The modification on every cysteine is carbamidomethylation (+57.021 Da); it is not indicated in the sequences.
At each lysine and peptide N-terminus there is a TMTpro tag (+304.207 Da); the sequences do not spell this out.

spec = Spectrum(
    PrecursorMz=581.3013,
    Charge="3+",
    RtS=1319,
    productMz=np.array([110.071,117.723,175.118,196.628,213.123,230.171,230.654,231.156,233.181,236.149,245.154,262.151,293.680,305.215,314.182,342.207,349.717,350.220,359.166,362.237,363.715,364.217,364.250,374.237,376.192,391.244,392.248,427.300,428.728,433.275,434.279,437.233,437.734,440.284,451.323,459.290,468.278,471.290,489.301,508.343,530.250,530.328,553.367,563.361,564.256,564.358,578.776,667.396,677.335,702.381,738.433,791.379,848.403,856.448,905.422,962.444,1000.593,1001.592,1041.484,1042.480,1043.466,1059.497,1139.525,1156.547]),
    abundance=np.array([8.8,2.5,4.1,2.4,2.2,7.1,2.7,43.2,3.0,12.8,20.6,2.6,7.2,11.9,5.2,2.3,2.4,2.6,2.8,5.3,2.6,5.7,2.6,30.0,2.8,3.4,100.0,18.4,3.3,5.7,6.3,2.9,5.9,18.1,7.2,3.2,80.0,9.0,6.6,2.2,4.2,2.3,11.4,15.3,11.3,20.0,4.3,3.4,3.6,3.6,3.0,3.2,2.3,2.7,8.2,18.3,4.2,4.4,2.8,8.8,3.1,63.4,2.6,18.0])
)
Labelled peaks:
175.118  y1+ +R
262.151  y2+ +S
376.192  y3+ +N
564.256  y5+ +GM
677.335  y6+ +L
791.379  y7+ +N
848.403  y8+ +G
905.422  y9+ +G
962.444  y10+ +G
1059.497  y11+ +P
530.250  y11++
1156.547  y12+ +P
578.776  y12++
392.248  b1+ +S
489.301  b2+ +P
359.166  y3-NH3+
1041.484  y11-H2O+
1042.480  y11-NH3+
1139.525  y12-NH3+
471.290  b2-H2O+
364.250  a1+
305.215  tag ion
First choice: SPPPPGGGNLGMNSR
Posterior probability: 90%
Next best: n/a
PTMs: only the fixed ones
Molecular formula: C67[13C]7H121N21[15N]2O23S
Calculated mass: 1740.8902 Da
Mass error: -4.7 ppm
Cleavages seen: 13 of 14
Neutral mass: 1740.882 Da
Residues whose order the peaks leave open: G11-M12

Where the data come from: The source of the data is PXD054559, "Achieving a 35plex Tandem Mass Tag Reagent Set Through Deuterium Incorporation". Taxonomy: Homo sapiens. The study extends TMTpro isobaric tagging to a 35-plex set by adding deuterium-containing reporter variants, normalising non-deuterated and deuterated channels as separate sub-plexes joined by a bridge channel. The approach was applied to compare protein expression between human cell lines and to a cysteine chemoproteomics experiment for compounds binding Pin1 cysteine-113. The sample: material: cells. enzyme=trypsin. The data were collected using HCD fragmentation.